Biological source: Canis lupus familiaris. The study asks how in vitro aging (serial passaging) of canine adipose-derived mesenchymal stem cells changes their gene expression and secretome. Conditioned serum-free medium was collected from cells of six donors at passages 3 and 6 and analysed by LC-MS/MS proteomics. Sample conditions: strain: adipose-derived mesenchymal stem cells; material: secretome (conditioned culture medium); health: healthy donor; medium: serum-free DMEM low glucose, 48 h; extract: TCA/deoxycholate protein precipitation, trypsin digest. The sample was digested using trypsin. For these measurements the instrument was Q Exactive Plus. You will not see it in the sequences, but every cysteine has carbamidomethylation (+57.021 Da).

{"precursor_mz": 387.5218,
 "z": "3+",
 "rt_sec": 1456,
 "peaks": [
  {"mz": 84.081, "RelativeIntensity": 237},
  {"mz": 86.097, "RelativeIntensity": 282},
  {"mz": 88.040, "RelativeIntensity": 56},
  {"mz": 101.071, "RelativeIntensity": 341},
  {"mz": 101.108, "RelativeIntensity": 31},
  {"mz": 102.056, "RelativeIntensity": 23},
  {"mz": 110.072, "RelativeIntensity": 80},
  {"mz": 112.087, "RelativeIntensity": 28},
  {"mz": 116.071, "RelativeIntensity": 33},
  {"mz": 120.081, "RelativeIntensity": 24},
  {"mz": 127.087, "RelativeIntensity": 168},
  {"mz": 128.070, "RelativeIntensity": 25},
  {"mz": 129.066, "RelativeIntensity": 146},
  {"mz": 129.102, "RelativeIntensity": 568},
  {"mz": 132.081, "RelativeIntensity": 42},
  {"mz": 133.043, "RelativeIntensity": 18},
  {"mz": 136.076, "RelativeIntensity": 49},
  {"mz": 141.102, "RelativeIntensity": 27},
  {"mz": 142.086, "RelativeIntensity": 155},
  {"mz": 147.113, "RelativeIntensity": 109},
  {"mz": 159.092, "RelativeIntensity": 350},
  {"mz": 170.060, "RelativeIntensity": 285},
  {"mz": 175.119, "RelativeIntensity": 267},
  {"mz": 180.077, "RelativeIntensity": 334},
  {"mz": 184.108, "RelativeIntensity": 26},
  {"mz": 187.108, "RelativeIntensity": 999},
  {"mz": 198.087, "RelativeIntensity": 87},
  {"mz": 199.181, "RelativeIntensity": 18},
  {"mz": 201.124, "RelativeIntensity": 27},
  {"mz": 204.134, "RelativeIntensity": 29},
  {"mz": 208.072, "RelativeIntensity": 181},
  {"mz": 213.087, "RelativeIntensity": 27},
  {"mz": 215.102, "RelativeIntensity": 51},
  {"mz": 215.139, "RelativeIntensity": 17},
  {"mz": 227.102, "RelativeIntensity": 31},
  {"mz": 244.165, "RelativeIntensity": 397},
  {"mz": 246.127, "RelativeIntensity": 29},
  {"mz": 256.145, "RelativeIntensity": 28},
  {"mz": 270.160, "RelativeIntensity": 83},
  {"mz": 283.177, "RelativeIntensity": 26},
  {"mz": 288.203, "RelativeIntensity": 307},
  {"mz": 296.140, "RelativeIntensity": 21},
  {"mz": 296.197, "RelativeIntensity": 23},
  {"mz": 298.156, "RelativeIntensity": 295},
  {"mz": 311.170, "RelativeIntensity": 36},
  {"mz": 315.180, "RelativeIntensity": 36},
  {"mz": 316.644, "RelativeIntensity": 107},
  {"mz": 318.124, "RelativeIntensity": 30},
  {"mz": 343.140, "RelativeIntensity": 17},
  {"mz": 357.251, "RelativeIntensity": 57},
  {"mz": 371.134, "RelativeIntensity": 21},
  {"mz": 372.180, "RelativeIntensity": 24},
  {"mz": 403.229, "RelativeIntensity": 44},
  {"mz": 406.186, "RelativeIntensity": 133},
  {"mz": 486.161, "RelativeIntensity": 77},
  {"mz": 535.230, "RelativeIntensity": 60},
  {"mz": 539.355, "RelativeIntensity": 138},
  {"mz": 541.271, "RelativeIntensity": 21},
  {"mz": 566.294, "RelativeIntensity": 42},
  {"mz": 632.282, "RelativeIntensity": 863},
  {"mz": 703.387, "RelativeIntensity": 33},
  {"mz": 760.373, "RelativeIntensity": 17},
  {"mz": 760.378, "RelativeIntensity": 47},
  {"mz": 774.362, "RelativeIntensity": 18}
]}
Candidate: DVWKPEACR, confident, 99%
Mods: only the fixed ones; Elemental formula: C50H77N15O15S; Intensity explained: 41%; Cleavages seen: 6 of 8; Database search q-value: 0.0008; Precursor neutral mass: 1159.544 Da; Residues whose order the peaks leave open: D1-V2, A7-C8
Interpreted peaks:
84.081	Imm-K-NH3
88.040	a1
101.108	Imm-K
102.056	Imm-E
112.087	Imm-R-NH3
133.043	Imm-C(cam)
159.092	Imm-W
175.119	y1
187.108	a2
215.102	b2
316.644	y5 2+
318.124	y2-NH3
372.180	y6-NH3 2+
406.186	y3
535.230	y4
632.282	y5
760.378	y6